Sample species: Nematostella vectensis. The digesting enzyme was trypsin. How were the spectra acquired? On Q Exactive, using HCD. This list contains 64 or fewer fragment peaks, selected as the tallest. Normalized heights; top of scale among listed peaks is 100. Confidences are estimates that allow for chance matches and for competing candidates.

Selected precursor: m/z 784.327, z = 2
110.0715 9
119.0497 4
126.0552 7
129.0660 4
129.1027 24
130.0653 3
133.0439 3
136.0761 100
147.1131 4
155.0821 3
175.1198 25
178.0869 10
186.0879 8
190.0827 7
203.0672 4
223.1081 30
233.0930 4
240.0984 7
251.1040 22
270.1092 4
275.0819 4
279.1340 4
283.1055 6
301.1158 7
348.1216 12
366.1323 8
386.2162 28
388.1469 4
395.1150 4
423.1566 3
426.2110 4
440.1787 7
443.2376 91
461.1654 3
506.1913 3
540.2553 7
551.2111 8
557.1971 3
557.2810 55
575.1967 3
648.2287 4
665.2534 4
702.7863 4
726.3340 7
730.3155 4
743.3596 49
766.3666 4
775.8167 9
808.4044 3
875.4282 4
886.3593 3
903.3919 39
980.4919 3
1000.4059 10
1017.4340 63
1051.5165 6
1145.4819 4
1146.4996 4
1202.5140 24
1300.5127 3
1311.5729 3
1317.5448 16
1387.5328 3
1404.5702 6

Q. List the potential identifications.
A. YSDGQNC(+57.02)WNGPNR
Confidence in the match: high, 99%

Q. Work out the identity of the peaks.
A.
175.1198 → y1+
386.2162 → y3+
443.2376 → y4+
557.2810 → y5+
743.3596 → y6+
903.3919 → y7+
1017.4340 → y8+
1202.5140 → y10+
1317.5448 → y11+
1404.5702 → y12+
702.7863 → y12++
251.1040 → b2+
366.1323 → b3+
423.1566 → b4+
551.2111 → b5+
665.2534 → b6+
426.2110 → y4-NH3+
540.2553 → y5-NH3+
726.3340 → y6-NH3+
886.3593 → y7-NH3+
1000.4059 → y8-NH3+
1300.5127 → y11-NH3+
233.0930 → b2-H2O+
348.1216 → b3-H2O+
648.2287 → b6-NH3+
223.1081 → a2+
775.8167 → parent-NH3++
155.0821 → int GP
186.0879 → int GQ
203.0672 → int SD
275.0819 → int NC(+57.02)
301.1158 → int DGQ
388.1469 → int SDGQ
461.1654 → int NC(+57.02)W
133.0439 → immonium C(cam)
136.0761 → immonium Y